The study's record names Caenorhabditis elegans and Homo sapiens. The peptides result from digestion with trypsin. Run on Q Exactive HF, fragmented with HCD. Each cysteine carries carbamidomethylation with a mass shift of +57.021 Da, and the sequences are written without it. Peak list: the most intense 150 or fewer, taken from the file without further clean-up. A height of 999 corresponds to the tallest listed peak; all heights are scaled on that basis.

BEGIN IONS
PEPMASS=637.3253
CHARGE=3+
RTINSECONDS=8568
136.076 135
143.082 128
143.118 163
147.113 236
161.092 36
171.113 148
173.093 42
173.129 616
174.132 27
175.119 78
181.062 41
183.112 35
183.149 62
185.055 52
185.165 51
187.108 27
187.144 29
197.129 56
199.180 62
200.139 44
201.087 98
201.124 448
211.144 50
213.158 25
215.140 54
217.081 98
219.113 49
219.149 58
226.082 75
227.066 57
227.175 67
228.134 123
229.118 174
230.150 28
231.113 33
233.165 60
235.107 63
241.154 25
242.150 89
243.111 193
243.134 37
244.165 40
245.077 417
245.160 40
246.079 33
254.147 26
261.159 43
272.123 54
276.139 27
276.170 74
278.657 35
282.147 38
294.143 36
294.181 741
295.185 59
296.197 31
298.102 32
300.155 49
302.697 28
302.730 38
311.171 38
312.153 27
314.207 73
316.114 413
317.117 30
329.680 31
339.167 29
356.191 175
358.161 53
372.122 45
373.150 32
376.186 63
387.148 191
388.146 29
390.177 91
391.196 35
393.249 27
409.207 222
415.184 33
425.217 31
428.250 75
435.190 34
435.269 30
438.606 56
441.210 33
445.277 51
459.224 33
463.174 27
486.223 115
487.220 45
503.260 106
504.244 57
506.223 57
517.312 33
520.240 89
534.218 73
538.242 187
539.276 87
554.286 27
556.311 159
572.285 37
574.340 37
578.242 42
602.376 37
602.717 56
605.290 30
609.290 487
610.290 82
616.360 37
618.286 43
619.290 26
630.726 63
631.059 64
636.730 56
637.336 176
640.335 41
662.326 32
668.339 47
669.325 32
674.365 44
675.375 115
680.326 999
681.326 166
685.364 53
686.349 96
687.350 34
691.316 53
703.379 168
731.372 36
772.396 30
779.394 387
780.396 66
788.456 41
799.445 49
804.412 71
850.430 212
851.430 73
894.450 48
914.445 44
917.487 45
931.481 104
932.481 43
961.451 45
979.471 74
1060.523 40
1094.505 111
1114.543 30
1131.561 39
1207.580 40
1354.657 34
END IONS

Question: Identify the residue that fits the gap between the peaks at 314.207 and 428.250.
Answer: The gap is 114.043, which matches asparagine (N), residue mass 114.043.

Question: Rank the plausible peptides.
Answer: TVINQFLDEAVAAEDFK (99%)

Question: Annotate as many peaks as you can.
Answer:
y6 680.326
y2 294.181
a2 173.129
y5 609.290
b2 201.124
int DE 245.077
int DEA 316.114
y7 779.394
y1 147.113
y3 409.207
y8 850.430
int NQ 243.111
int AAED 387.148
int INQ 356.191
int LD 229.118
b6 703.379
y6 iso1 681.326
int AV-CO 143.118
b5 556.311
int AV 171.113
int AA 143.082
int IN 228.134
y10 1094.505
int INQF 503.260
b8 931.481
int EA 201.087
int DE-CO 217.081
b6-NH3 686.349
int NQF 390.177
int AVA 242.150
y4-H2O 520.240
b5-NH3 539.276
y5 iso1 610.290
b4 428.250
y2-H2O 276.170
y9 979.471
y8 iso1 851.430
b3 314.207
y7 iso1 780.396
int FLD 376.186
int FL-CO 233.165
y2 iso1 295.185
int DE-H2O 227.066
int QFLD 504.244
int AAE 272.123
b6-H2O 685.364
int LDE 358.161
int VI-CO 185.165
b7-NH3 799.445
int EAV 300.155
y9-H2O 961.451
int IN-CO 200.139
int FL 261.159
b8 iso1 932.481
int EA-CO 173.093
b9 1060.523
y11 1207.580
b10 1131.561
int EAV-H2O 282.147
y3-H2O 391.196
b2-H2O 183.112
y12 1354.657
b6-NH3 iso1 687.350
int DE iso1 246.079
int DEAV 415.184
int DEA-H2O 298.102
y12-NH3 2+ 669.325
b3-H2O 296.197
b10-NH3 1114.543
int DEA iso1 317.117
a2 iso1 174.132
int VI 213.158

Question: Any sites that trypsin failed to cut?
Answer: It has none.